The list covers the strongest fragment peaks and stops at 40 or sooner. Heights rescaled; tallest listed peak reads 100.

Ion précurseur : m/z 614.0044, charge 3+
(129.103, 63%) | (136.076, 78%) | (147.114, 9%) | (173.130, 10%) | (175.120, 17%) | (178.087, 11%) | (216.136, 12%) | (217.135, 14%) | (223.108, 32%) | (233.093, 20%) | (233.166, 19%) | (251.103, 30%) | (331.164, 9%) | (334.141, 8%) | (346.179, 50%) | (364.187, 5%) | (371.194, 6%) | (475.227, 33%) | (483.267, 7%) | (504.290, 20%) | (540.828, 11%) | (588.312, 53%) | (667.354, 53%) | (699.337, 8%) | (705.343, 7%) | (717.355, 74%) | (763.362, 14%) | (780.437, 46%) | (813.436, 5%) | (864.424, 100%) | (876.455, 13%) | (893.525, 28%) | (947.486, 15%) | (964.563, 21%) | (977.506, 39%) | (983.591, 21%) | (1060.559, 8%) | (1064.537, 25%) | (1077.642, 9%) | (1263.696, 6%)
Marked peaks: 136.076 Imm-Y | 667.354 y5 | 780.437 y6 | 893.525 y7 | 964.563 y8 | 504.290 y4 | 175.120 y1 | 947.486 b9 | 763.362 b7 | 876.455 b8 | 216.136 b2 | 331.164 b3 | 1077.642 y9 | 1060.559 b10 | 334.141 int. FGE | 1263.696 y11 | 371.194 int. GELA
Call: SKDVFGELALLYNSKR
Estimated confidence: high
Competing matches: none
Mods: none | Elemental formula: C83H134N22O25 | Monoisotopic mass: 1838.9890 Da | Precursor mass error: +1.3 ppm | Explained intensity: 36% | Backbone bonds with an ion: 10 of 15

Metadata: Sample origin: Plasmodium falciparum 3D7. Conditions of this sample: strain: 3D7. The sample was digested using trypsin. Acquired on Q Exactive HF-X with HCD.